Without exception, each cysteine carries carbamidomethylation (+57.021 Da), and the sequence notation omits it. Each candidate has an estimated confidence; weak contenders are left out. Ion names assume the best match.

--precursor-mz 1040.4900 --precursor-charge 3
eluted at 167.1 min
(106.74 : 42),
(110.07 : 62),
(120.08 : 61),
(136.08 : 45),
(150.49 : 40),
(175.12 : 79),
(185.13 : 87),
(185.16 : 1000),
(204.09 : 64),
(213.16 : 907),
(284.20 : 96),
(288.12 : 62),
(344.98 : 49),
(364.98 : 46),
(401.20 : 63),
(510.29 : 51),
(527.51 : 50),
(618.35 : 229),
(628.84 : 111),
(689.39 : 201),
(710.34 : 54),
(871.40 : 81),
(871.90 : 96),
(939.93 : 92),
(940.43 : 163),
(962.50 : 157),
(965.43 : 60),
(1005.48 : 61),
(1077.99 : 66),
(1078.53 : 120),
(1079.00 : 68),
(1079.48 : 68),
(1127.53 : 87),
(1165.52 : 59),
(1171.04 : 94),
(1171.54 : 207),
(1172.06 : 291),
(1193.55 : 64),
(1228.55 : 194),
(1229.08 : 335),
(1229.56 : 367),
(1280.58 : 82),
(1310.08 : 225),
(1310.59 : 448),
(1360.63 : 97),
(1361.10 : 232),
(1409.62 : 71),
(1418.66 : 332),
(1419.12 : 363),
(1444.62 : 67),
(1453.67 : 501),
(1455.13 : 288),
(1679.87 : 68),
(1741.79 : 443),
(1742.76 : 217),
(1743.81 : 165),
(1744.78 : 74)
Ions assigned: y1+ +R at 175.12; y6+ at 618.35; y7+ +A at 689.39; y9+ +CL at 962.50; y16+ at 1742.76; y16++ at 871.90; y17++ +H at 940.43; y21++ at 1171.54; y22++ +D at 1229.08; y23++ +Y at 1310.59; y24++ +T at 1361.10; y25++ +D at 1418.66; b2+ +VL at 213.16; b3+ +A at 284.20; b10+ at 1127.53; b19++ at 1079.48; y25-H2O++ at 1409.62; a2+ at 185.16; int. LA at 185.13; int. ADT at 288.12; H immonium at 110.07; Y immonium at 136.08
Peptide: VLADTYDSVYLHPN[+0.9840]SYSCACLASGSVLR
Certainty: 0.90
Mods: deamidation on N14
Elemental formula: C135H207N35O46S2
Precursor mass error: +3.4 ppm
Explained intensity: 53%
Bond coverage: 13 of 27
Taxon: Homo sapiens
Precursor neutral mass: 3118.448 Da
Order not shown by the fragments: V1-L2, S8-Y10, P13-A19, C20-L21, S23-L27

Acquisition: organism=Homo sapiens. Conditions of this sample: material: formalin-fixed paraffin-embedded tumor tissue; clinical group: diffuse large B-cell lymphoma; mixed: patient tumor and super-SILAC cell line standard; extract: tryptic peptides, strong anion exchange fractionation. Peptides were produced with trypsin as the protease. Fragmented by HCD.